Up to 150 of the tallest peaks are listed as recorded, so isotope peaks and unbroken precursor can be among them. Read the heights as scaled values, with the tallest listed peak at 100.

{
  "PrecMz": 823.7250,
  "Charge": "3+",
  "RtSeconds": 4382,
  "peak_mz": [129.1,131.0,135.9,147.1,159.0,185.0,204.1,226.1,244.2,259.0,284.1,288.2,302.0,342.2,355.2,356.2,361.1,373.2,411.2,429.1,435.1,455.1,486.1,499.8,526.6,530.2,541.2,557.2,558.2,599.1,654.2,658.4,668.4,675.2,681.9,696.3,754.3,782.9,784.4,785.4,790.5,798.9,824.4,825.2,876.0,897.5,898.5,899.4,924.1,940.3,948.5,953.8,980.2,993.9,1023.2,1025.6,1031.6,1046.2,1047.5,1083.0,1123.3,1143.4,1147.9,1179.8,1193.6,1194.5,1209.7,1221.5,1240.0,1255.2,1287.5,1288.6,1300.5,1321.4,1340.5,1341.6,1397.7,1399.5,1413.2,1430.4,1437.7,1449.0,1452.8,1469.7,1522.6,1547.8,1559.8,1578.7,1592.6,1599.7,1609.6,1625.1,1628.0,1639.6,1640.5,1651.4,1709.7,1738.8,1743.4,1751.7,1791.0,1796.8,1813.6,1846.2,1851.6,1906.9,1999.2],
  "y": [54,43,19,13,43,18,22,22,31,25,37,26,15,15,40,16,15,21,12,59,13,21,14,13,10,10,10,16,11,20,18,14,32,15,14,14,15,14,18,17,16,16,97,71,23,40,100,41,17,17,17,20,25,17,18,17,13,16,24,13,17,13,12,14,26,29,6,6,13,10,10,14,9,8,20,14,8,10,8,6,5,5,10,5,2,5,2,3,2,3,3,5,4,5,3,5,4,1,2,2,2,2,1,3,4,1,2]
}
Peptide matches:
- SAEEEEPTQQFFFDLNKPQGK 99%
Explained intensity: 30%
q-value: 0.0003
Explained peaks:
ion	m/z
y15++	898.5
y4	429.1
y1-H2O	129.1
a2	131.0
b2	159.0
y8	899.4
b3	288.2
y10	1193.6
y2	204.1
y15+++	599.1
y7	784.4
y13++	798.9
y5	557.2
b7-H2O	754.3
b6	675.2
y1	147.1
y4-H2O	411.2
y13-H2O	1578.7

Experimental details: The sample under study is from Xenopus laevis. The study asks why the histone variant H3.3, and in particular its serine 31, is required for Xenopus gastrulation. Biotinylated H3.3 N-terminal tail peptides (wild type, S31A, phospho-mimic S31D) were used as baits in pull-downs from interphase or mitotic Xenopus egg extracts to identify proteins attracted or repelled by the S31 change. Experimental condition: material: egg extract; extract: biotinylated H3.3 N-terminal tail peptide pull-down, streptavidin beads. Protein digestion was performed with trypsin. Instrument = Orbitrap Fusion; fragmentation = HCD. Low-resolution MS/MS; allow 0.5 m/z on fragment masses.